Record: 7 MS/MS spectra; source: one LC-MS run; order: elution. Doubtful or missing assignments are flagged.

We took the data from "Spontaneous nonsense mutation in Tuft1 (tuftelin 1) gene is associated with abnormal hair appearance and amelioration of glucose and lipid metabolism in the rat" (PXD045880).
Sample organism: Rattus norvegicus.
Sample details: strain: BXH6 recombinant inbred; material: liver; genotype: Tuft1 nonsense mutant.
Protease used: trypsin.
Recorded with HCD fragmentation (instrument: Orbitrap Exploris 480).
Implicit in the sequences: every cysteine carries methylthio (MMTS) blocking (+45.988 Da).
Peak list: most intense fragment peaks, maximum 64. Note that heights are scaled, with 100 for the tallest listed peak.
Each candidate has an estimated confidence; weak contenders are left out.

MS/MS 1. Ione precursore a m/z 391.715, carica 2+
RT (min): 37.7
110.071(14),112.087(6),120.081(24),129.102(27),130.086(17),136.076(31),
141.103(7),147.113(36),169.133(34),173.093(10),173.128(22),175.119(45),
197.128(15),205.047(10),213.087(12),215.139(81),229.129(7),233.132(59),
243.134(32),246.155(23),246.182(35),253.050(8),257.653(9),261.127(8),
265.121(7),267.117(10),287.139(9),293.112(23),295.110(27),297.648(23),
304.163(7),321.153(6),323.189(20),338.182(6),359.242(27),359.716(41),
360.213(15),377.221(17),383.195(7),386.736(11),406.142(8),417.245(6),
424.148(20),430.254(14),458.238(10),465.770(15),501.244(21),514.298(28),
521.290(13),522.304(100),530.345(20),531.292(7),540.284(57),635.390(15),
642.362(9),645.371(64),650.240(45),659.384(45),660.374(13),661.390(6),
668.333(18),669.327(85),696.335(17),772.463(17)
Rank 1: no peptide assigned
Measured neutral mass: 781.415 Da

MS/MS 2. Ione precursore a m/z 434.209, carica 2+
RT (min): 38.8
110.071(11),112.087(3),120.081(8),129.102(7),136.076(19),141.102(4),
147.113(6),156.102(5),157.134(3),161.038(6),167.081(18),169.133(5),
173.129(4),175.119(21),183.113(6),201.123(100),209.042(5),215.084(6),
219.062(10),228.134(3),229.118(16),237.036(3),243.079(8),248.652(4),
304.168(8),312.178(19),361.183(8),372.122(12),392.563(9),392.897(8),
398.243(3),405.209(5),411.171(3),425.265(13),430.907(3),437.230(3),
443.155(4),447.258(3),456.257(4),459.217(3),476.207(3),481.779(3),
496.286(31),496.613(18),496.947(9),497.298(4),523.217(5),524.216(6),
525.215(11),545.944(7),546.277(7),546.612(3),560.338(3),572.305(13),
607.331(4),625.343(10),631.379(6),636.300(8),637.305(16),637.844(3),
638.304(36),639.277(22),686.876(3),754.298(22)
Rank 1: [-17.0265]-QMEALHR
Posterior probability: 0.70
Measured neutral mass: 866.403 Da
What each peak is: y1 (175.119); y2 (312.178); y3 (425.265); b3 (372.122); imm. H (110.071); y5 (625.343); y5-H2O^2+ (304.168); b2 (243.079); a2 (215.084); y4^2+ (248.652); y5-H2O (607.331); b4 (443.155); imm. R-NH3 (112.087)

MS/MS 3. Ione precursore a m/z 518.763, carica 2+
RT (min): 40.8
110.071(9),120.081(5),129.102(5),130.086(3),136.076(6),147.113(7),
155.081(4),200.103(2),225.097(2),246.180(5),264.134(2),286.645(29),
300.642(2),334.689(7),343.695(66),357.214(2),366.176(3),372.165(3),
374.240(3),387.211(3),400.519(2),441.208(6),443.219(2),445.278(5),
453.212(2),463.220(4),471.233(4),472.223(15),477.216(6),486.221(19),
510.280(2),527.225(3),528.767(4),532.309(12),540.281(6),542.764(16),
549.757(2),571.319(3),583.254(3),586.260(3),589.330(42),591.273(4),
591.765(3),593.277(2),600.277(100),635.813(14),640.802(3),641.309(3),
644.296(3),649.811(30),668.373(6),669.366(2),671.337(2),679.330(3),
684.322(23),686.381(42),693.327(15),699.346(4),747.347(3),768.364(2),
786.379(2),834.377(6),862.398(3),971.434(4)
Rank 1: unknown
Measured neutral mass: 1035.511 Da

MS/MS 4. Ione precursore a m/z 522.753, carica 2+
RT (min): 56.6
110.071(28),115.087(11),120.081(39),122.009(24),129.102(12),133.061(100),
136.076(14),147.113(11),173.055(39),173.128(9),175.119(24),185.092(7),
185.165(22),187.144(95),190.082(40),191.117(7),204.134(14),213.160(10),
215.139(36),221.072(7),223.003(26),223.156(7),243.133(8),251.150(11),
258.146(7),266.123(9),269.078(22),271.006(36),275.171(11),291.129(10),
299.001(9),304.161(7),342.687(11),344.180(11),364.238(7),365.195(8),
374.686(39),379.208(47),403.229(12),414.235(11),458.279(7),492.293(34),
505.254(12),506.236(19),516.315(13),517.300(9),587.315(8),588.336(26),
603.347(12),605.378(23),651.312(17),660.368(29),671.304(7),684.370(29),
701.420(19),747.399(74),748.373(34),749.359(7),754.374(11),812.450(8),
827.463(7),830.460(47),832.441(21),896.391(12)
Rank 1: no peptide assigned
Measured neutral mass: 1043.491 Da
Some peaks fit a peptide that may have been co-isolated: CCSGSLVER, charge 2, m/z 523.20; its peaks: y1 (175.119); b2 (299.001); y2 (304.161); y3 (403.229); y4 (516.315); y5 (603.347); y6 (660.368); y7 (747.399); y8 (896.391)

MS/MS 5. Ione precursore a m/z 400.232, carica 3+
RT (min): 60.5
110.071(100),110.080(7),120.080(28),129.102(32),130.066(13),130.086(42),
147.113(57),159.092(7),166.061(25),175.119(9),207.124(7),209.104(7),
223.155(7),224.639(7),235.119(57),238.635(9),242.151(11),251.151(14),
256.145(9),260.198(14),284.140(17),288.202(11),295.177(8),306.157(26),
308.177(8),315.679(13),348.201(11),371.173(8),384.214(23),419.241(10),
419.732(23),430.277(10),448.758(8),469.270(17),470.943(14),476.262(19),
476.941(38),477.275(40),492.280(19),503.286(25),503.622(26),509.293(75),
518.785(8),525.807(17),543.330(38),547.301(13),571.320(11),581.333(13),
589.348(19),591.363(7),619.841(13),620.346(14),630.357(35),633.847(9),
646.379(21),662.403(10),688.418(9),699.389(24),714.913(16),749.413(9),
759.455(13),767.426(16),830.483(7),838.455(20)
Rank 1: PREQVLETVK
Posterior probability: 0.15
Other possibilities: LQLEVPSAVSR 0.15
Measured neutral mass: 1197.674 Da
What each peak is under the best match: y1 (147.113); y1-NH3 (130.086); y1-H2O (129.102); y5 (589.348); y4 (476.262); y4^2+ (238.635); y6 (688.418); y5^2+ (295.177)

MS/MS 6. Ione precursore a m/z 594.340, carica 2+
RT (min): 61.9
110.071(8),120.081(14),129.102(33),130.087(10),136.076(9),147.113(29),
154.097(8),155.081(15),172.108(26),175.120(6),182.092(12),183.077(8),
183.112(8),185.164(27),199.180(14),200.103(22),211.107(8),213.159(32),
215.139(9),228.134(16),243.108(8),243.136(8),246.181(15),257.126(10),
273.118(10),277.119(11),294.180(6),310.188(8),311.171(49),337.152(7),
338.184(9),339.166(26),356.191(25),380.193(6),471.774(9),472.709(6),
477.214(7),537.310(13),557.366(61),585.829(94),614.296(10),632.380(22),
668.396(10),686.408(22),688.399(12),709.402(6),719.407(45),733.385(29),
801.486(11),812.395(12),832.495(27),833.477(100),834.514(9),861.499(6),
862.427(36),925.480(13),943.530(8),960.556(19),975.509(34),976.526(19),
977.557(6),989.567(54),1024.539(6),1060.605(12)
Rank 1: LNQISPQFIK
Posterior probability: 0.85
Measured neutral mass: 1186.665 Da
Stretches of unproven order: L1-N2, P6-I9
What each peak is: precursor-NH3^2+ (585.829); y6 (719.407); y1-H2O (129.102); y1 (147.113); y7 (832.495); b3-NH3 (339.166); b3 (356.191); y5 (632.380); y8 (960.556); b2 (228.134); imm. F (120.081); y1-NH3 (130.087); y8-H2O^2+ (471.774); b3-H2O (338.184); y8-NH3 (943.530); b2-NH3 (211.107); b9-NH3 (1024.539)
Likely also present: QAGVFEPTIVK, charge 2, m/z 594.84; its peaks: b2 (200.103); y2 (246.181); b3 (257.126); y5 (557.366); y6 (686.408); y7 (833.477); y9 (989.567); y10 (1060.605)

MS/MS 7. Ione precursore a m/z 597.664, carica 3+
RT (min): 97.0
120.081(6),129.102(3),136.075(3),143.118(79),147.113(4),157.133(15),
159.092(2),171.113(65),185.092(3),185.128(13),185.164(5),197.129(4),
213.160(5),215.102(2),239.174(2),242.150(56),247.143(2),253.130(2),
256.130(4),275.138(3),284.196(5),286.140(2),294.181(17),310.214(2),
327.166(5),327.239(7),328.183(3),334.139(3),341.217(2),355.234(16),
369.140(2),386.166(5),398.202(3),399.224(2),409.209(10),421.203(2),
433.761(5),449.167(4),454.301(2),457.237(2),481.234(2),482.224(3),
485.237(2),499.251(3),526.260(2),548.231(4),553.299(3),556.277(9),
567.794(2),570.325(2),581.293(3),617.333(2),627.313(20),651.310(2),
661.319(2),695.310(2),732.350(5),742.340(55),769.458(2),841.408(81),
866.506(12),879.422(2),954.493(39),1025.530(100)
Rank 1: [+42.0106]-AAAAAAGAASGLPGPVAQGLK
Posterior probability: 0.70
Measured neutral mass: 1789.970 Da
What each peak is: y9 (866.506); y9^2+ (433.761); b4 (327.166); y1 (147.113); b3 (256.130); b2 (185.092); b5 (398.202); y1-H2O (129.102); b7 (526.260); y8 (769.458)